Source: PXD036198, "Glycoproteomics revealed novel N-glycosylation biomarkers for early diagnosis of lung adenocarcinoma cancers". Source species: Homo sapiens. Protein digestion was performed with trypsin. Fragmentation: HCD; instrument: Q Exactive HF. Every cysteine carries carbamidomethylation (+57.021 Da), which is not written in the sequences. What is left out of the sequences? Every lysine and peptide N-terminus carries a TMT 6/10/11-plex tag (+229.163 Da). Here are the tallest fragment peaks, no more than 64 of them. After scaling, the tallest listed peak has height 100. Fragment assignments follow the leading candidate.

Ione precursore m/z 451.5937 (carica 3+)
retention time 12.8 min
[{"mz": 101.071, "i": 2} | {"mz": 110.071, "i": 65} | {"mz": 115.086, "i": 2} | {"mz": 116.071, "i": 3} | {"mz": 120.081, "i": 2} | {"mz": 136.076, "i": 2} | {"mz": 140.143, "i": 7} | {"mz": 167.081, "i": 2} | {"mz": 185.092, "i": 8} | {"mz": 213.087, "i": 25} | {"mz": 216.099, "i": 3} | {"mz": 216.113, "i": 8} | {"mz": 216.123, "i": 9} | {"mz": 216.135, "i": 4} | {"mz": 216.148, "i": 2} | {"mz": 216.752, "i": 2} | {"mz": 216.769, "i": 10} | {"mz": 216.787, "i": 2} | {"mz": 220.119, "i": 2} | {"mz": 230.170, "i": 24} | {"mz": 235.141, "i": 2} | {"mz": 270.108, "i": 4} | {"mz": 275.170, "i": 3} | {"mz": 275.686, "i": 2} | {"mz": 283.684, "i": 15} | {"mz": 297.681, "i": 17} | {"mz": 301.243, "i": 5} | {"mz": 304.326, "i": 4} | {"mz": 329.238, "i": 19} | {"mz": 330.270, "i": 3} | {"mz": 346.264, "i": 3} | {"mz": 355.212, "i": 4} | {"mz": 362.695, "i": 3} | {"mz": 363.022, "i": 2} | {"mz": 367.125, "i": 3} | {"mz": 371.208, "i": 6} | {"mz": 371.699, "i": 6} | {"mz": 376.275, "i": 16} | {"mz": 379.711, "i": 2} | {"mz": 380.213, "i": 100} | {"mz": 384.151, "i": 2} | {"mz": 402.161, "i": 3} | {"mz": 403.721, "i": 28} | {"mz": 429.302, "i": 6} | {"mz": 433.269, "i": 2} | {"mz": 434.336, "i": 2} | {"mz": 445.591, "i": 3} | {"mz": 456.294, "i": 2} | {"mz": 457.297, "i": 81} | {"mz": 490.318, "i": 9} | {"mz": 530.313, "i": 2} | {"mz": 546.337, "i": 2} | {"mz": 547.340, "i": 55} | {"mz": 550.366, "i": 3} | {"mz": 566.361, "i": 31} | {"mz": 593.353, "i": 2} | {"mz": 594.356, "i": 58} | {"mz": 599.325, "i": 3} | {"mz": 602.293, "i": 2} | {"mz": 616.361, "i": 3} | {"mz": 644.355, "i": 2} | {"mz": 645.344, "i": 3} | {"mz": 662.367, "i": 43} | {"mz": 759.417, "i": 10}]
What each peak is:
101.071 → Q immonium
110.071 → H immonium
185.092 → internal PN[Deamidated]-CO
213.087 → internal PN[Deamidated]
230.170 → intact tag
270.108 → internal PN[Deamidated]G
297.681 → b3^2
301.243 → a1
329.238 → b1
371.699 → y5-NH3^2
376.275 → y1
380.213 → y5^2
384.151 → internal PN[Deamidated]GN
403.721 → b5^2
429.302 → a2
445.591 → prec-H2O^3
457.297 → b2
490.318 → y2
530.313 → y3-NH3
547.340 → y3
566.361 → a3
594.356 → b3
644.355 → y4-H2O
645.344 → y4-NH3
662.367 → y4
759.417 → y5
ID: VQHPN[Deamidated]GNK
Conf.: confident, 99%
Chemical formula: C53[13C]8H99N15[15N]2O17; Precursor error: -1.6 ppm; Bonds covered: 7 of 7; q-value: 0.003; Precursor neutral mass: 1351.759 Da; Order taken from the database: none